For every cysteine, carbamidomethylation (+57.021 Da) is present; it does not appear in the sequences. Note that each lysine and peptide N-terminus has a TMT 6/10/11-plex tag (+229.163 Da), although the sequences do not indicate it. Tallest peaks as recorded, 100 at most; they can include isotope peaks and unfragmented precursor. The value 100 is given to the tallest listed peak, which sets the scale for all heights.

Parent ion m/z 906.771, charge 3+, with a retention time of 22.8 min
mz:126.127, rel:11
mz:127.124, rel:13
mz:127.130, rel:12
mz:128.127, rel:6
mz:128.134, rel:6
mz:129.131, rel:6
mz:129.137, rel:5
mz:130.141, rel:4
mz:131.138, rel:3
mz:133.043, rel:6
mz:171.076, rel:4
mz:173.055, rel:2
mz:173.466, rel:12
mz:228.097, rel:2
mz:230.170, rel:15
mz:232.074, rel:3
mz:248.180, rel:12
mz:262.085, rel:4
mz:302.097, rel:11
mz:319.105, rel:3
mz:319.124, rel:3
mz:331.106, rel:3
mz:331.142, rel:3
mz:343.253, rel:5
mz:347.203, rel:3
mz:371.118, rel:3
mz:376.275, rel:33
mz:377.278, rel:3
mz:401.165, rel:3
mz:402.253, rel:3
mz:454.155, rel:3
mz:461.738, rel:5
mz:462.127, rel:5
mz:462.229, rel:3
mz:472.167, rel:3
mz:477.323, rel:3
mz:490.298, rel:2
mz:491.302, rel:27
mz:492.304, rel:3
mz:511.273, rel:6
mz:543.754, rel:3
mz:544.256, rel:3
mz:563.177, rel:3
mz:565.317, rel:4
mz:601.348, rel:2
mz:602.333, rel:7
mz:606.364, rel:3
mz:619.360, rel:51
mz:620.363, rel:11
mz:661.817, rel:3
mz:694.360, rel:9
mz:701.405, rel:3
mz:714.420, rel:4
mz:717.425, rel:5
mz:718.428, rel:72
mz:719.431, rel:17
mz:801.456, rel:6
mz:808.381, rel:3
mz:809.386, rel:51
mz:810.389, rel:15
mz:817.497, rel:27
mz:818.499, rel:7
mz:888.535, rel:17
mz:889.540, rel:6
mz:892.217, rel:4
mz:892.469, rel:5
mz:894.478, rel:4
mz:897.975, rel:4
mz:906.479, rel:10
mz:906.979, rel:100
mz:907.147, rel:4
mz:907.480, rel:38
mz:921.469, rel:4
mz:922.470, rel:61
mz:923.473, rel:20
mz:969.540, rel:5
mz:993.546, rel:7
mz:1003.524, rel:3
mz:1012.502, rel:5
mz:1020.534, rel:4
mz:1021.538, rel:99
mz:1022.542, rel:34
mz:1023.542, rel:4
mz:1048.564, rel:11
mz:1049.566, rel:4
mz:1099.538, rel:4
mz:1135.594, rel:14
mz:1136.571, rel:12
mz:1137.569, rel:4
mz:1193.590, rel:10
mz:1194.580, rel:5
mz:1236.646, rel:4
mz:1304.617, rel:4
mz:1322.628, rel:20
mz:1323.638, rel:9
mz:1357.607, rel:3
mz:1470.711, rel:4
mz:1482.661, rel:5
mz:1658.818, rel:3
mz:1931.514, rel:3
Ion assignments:
| m/z | ion |
|---|---|
| 126.127 | reporter |
| 127.124 | reporter |
| 127.130 | reporter |
| 128.127 | reporter |
| 128.134 | reporter |
| 129.131 | reporter |
| 129.137 | reporter |
| 130.141 | reporter |
| 131.138 | reporter |
| 133.043 | immonium C(cam) |
| 173.055 | internal N[Deamidated]G |
| 230.170 | tag ion |
| 232.074 | internal CA |
| 262.085 | internal CT |
| 302.097 | internal N[Deamidated]GE |
| 319.105 | internal SCA |
| 331.142 | internal CAV |
| 376.275 | y1 |
| 377.278 | y1 isotope |
| 401.165 | internal VN[Deamidated]GE |
| 402.253 | b2 |
| 462.127 | internal N[Deamidated]GEC |
| 491.302 | y2 |
| 492.304 | y2 isotope |
| 565.317 | b3 |
| 601.348 | y3-H2O |
| 602.333 | y3-NH3 |
| 619.360 | y3 |
| 620.363 | y3 isotope |
| 694.360 | b4 |
| 701.405 | y4-NH3 |
| 718.428 | y4 |
| 719.431 | y4 isotope |
| 809.386 | b5 |
| 810.389 | b5 isotope |
| 817.497 | y5 |
| 818.499 | y5 isotope |
| 888.535 | y6 |
| 889.540 | y6 isotope |
| 894.478 | a6 |
| 922.470 | b6 |
| 923.473 | b6 isotope |
| 993.546 | a7 |
| 1003.524 | b7-H2O |
| 1021.538 | b7 |
| 1022.542 | b7 isotope |
| 1023.542 | b7 2nd isotope |
| 1048.564 | y7 |
| 1049.566 | y7 isotope |
| 1135.594 | y8 |
| 1136.571 | b8 |
| 1137.569 | b8 isotope |
| 1193.590 | b9 |
| 1236.646 | y9 |
| 1304.617 | b10-H2O |
| 1322.628 | b10 |
| 1323.638 | b10 isotope |
| 1482.661 | b11 |
Peptide matches:
1. ATYEDLVN[Deamidated]GECTSCAVVQDK - confident
PTMs: deamidation on N8; Calculated mass: 2717.2930 Da; Share of listed intensity explained: 73%; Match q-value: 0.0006; Source protein: DUF1996 domain-containing protein (CTHT_0065220, G0SG66); Species: Chaetomium thermophilum

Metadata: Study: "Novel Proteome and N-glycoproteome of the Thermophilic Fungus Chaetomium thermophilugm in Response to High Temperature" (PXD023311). Source species: Thermochaetoides thermophila. The sample: strain: CGMCC 3.17990; material: mycelium; medium: CCM medium; time: 3 days growth; temperature: 30, 50 and 55 °C mixed in one TMT set; fraction: 3. The peptides come from proteins digested with trypsin. How were the spectra acquired? On Q Exactive Plus, using HCD.